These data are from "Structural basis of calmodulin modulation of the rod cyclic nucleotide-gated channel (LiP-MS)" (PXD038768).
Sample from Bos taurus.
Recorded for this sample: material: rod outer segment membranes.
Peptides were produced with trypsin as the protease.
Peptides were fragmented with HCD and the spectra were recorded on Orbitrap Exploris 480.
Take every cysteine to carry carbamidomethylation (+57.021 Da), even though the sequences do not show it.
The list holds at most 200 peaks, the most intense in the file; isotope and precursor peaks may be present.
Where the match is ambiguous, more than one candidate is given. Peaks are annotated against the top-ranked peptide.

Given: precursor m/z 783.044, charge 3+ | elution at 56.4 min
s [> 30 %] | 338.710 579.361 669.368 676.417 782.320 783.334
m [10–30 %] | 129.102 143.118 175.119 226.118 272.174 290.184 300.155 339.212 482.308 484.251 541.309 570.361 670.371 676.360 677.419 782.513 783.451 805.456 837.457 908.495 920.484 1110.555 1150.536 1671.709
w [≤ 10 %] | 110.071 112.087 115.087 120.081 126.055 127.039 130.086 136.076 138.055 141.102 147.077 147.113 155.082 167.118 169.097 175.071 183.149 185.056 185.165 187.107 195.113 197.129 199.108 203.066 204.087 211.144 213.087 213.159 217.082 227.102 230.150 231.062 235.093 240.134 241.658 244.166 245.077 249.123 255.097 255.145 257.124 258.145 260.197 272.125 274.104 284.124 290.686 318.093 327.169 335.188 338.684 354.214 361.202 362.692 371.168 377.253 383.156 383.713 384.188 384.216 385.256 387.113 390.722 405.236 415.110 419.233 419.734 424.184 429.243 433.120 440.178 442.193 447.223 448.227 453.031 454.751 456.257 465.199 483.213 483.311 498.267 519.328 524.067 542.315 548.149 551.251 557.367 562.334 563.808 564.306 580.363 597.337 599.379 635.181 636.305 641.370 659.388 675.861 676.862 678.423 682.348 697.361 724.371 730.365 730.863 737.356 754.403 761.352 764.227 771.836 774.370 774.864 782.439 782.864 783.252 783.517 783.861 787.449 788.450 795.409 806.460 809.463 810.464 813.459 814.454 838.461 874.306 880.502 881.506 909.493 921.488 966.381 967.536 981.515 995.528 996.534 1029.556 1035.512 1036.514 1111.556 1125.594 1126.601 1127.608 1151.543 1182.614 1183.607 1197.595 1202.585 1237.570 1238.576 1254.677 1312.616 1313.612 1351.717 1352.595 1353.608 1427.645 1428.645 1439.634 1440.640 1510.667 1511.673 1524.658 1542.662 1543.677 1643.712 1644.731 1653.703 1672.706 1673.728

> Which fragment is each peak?
175.12: y1; 272.17: y2; 385.26: y3; 482.31: y4; 241.66: y4^2; 579.36: y5; 290.18: y5^2; 676.42: y6; 338.71: y6^2; 805.46: y7; 920.48: y8; 1035.51: y9; 1150.54: y10; 1237.57: y11; 1352.60: y12; 1439.63: y13; 1510.67: y14; 213.16: b2; 541.31: b5; 669.37: b6; 335.19: b6^2; 383.71: b7^2; 837.46: b8; 419.23: b8^2; 908.50: b9; 454.75: b9^2; 995.53: b10; 498.27: b10^2; 1110.56: b11; 1197.60: b12; 1312.62: b13; 1427.65: b14; 1542.66: b15; 771.84: b15^2; 1671.71: b16; 255.15: y2-17; 562.33: y5-17; 659.39: y6-17; 787.45: y7-18; 1524.66: b15-18; 1653.70: b16-18; 185.17: a2; 641.37: a6; 809.46: a8; 880.50: a9; 967.54: a10; 1643.71: a16; 141.10: int PA-28; 167.12: int PP-28; 169.10: int PA; 175.07: int SD-28; 183.15: int PL-28; 185.06: int SD-18; 195.11: int PP; 199.11: int EP-28; 203.07: int SD; 211.14: int PL; 217.08: int DE-28; 226.12: int QP; 227.10: int EP; 231.06: int DD; 240.13: int PAA; 245.08: int DE; 274.10: int ASD; 318.09: int DSD; 327.17: int PAAS; 433.12: int DSDD; 442.19: int PAASD; 112.09: Imm-R-17; 290.69: y5^2+i; 339.21: y6^2+i; 384.22: b7^2+i; 419.73: b8^2+i; 483.31: y4+i; 542.32: b5+i; 580.36: y5+i; 670.37: b6+i; 677.42: y6+i; 678.42: y6+2i; 788.45: y7-18+i; 806.46: y7+i; 810.46: a8+i; 838.46: b8+i; 881.51: a9+i; 909.49: b9+i; 921.49: y8+i; 996.53: b10+i; 1036.51: y9+i; 1111.56: b11+i; 1151.54: y10+i; 1238.58: y11+i; 1313.61: b13+i; 1353.61: y12+i; 1428.65: b14+i; 1440.64: y13+i; 1511.67: y14+i; 1543.68: b15+i; 1672.71: b16+i

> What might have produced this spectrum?
IVRGDQPAASDSDDDEPPPLPR (very strong)

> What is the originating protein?
Membrane-associated progesterone receptor component 1 (PGRMC1, Q17QC0), residues 45 to 66.